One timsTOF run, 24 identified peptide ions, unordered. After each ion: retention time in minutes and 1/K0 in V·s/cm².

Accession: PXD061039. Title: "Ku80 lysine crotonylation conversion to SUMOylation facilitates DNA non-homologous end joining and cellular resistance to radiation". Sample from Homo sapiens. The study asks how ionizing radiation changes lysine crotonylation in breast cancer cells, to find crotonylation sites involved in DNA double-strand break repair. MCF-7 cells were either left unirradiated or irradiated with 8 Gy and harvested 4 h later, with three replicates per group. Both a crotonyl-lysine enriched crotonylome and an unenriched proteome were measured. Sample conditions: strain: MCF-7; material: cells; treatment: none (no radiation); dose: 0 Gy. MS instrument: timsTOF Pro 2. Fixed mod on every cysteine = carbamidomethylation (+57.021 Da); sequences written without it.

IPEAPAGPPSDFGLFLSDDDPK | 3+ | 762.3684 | 72.4 min | 1.004
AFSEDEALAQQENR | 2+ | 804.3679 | 19.8 min | 1.036
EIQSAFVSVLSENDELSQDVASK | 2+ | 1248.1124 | 69.5 min | 1.335
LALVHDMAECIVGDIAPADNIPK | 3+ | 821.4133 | 73.4 min | 0.929
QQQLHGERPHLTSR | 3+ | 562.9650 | 4.1 min | 0.838
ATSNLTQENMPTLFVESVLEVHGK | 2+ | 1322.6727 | 78.2 min | 1.345
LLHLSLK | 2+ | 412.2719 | 23.2 min | 0.799
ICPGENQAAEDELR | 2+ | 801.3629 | 16.4 min | 1.031
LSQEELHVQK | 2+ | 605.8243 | 7.9 min | 0.956
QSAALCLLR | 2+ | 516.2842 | 30.6 min | 0.862
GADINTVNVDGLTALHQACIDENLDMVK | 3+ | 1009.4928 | 66.7 min | 1.079
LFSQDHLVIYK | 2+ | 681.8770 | 32.9 min | 1.012
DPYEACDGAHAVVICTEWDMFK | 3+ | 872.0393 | 67.3 min | 0.978
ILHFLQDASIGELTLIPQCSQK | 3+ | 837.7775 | 75.0 min | 0.980
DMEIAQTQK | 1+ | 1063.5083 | 9.4 min | 1.151
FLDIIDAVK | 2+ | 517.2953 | 61.5 min | 0.849
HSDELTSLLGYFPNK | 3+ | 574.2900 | 61.7 min | 0.878
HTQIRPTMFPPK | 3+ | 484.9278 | 12.7 min | 0.859
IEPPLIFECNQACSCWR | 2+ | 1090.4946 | 62.3 min | 1.191
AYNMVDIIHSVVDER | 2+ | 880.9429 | 68.5 min | 1.158
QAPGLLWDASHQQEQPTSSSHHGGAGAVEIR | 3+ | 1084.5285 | 27.9 min | 1.123
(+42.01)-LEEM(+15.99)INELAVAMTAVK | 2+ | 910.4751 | 48.5 min | 1.191
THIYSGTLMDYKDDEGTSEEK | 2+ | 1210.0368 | 22.8 min | 1.263
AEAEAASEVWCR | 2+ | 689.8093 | 21.2 min | 0.966